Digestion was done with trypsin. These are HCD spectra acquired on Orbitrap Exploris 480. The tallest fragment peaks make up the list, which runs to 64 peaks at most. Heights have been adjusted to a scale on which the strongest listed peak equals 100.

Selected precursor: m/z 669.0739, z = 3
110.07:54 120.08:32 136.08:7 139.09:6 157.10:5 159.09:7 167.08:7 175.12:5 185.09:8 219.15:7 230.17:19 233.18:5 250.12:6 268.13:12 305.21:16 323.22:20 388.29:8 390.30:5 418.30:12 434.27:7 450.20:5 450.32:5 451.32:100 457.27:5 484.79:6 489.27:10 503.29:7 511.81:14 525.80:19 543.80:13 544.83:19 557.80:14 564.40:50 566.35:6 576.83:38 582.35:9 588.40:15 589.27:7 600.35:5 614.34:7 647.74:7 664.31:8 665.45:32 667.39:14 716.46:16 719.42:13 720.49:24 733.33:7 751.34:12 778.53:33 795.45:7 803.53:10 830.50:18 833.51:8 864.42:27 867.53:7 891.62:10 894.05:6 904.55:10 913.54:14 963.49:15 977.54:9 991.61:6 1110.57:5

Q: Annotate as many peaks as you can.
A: 451.32: y(1) | 564.40: y(2) | 665.45: y(3) | 778.53: y(4) | 891.62: y(5) | 418.30: b(1) | 588.40: b(3) | 716.46: b(4) | 830.50: b(5) | 977.54: b(6) | 557.80: b(7) 2+ | 614.34: b(8) 2+ | 913.54: b(6)-CH4SO | 390.30: a(1) | 647.74: precursor-CH4SO 3+ | 110.07: immonium H | 305.21: cleaved tag

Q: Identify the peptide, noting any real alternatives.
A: [+304.2071]-LGLQNM[+15.9949]HLLTLK[+304.2071]
How sure: high

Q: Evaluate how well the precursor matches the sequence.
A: Expected m/z 669.0756; deviation -2.6 ppm.

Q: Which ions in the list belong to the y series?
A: y1, y2, y3, y4 and y5.